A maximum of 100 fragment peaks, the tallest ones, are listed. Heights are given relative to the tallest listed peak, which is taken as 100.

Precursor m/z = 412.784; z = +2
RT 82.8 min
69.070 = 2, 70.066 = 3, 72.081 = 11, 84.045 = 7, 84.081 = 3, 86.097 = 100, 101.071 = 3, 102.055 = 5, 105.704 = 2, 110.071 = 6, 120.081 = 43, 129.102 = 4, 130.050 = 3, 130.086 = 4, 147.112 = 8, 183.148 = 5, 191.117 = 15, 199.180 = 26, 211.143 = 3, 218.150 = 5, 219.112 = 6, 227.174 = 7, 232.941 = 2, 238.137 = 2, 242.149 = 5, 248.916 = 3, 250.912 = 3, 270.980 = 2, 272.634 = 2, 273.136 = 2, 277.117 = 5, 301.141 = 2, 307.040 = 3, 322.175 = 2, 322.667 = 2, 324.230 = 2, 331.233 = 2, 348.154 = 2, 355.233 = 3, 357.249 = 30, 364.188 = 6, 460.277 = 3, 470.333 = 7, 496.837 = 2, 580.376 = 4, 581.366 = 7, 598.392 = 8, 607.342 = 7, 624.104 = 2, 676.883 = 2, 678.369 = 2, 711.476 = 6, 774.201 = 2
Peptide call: ILQLPIK
Confidence: secure, 99%
Could also be: none in contention
Mods: none
Formula: C40H73N9O9
Share of listed intensity explained: 59%
Cleavages seen: 5 of 6
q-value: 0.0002
Protein match: Homoserine dehydrogenase (BATR1942_13955, A0ABM5M0Z4)
Species: Bacillus atrophaeus
Measured neutral mass: 823.553 Da
Annotation: 70.066 P immonium, 84.045 Q-NH3 immonium, 84.081 K-NH3 immonium, 86.097 L/I immonium, 101.071 Q immonium, 129.102 y(1)-H2O, 130.086 y(1)-NH3, 147.112 y(1), 183.148 int LP-CO, 199.180 a(2), 211.143 int LP, 227.174 b(2), 242.149 int LQ, 355.233 b(3), 357.249 y(3), 470.333 y(4), 581.366 y(5)-NH3, 598.392 y(5), 711.476 y(6)

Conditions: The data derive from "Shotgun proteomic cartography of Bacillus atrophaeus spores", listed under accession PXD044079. Sample source (organism): Bacillus atrophaeus ATCC 9372. The sample: strain: ATCC 9372; material: spores; extract: SDS-PAGE single band, trypsin digest. The proteins had been digested by trypsin. Instrument for these spectra: Q Exactive HF.